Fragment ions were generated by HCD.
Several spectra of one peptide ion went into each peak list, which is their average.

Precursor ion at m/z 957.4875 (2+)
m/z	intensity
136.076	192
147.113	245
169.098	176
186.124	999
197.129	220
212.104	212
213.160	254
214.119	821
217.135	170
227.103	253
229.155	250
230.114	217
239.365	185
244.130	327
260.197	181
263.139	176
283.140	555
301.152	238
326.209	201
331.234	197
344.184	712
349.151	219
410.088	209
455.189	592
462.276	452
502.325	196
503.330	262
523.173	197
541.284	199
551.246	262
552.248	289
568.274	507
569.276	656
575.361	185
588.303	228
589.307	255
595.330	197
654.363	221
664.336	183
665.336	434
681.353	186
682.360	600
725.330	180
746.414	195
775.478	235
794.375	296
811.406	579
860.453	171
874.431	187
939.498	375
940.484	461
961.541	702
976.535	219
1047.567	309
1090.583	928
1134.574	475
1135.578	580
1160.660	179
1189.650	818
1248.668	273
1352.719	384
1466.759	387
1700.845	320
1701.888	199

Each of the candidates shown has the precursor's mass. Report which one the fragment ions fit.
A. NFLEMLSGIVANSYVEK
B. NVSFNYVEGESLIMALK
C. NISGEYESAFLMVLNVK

It's B: NVSFNYVEGESLIMALK. Matched b and y ions per candidate: 1 for A, 16 for B and 1 for C.

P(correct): 0.99
Peak labels:
ion	m/z
a(2)	186.124
y(10)	1090.583
b(2)	214.119
y(11)	1189.650
y(9)	961.541
b(3)-H2O	283.140
y(4)	462.276
y(13)	1466.759
y(12)	1352.719
y(15)	1700.845
y(1)	147.113
b(3)	301.152
y(7)	775.478
int. SFN	349.151
y(11)++	595.330
y(3)	331.234
immonium Y	136.076
y(5)	575.361
y(2)	260.197
b(6)	725.330